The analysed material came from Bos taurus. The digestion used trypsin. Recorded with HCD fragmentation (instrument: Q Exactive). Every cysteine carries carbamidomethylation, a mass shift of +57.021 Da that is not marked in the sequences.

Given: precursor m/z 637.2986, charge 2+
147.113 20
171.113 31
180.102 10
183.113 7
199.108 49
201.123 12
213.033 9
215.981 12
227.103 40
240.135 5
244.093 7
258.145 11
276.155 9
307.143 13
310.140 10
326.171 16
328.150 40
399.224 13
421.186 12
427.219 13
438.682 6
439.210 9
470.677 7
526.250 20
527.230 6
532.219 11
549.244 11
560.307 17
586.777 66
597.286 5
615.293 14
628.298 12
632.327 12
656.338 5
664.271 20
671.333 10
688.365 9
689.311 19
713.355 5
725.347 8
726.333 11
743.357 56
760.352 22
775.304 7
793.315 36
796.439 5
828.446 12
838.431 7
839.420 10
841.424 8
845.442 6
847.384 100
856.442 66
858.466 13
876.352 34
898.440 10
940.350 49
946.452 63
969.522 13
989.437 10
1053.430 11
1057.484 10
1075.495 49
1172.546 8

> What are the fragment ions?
{"y1": 147.113, "y2": 276.155, "y4": 526.250, "y5": 689.311, "y6": 760.352, "y7": 847.384, "y8": 946.452, "y9": 1075.495, "y10": 1172.546, "y10(2+)": 586.777, "b2": 199.108, "b3": 328.150, "b4": 427.219, "y2-H2O": 258.145, "y9-H2O": 1057.484, "b3-H2O": 310.140, "a2": 171.113, "a4": 399.224, "precursor-H2O(2+)": 628.298, "internal PE": 227.103, "internal PEV": 326.171}

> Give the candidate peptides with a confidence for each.
TPEVSAYSYEK
Certainty: 99%